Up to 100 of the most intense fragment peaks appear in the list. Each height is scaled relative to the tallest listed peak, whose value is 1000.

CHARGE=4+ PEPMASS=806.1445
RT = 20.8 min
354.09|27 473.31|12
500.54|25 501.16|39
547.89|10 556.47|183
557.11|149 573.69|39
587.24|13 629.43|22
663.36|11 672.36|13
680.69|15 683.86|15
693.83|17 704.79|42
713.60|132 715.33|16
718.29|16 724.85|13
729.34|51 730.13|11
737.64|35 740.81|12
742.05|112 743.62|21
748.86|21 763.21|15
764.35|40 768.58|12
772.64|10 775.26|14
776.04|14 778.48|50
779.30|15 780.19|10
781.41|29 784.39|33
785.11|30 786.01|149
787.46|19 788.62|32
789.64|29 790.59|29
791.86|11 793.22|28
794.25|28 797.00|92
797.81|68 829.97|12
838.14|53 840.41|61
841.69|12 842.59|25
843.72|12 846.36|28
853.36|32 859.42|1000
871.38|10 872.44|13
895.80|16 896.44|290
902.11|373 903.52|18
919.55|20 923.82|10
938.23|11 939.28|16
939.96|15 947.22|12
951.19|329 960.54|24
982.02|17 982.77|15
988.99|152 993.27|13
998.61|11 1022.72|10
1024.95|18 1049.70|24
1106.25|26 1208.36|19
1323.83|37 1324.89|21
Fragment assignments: 846.36 is y9+; 960.54 is y18++; 902.11 is y25+++; 951.19 is y26+++ +F; 988.99 is y27+++ +L; 556.47 is y5-H2O+; 354.09 is b3-H2O+; 501.16 is b4-H2O+; 629.43 is b5-H2O+; 859.42 is y16++ or y24+++
Candidates:
- EELFQGDAFHQSDTHIFIIM[Oxidation]GASGDLAKK | 0.99
PTMs: oxidation on M20; Molecular formula: C143H217N37O46S; Share of listed intensity explained: 48%; Bonds covered: 5 of 28; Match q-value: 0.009; Organism: Homo sapiens; Neutral mass: 3220.549 Da

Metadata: Species sampled: Homo sapiens. Cleavage enzyme: trypsin. Recorded with CID fragmentation (instrument: LTQ Orbitrap). The fragment scans are low resolution (about ±0.5 m/z).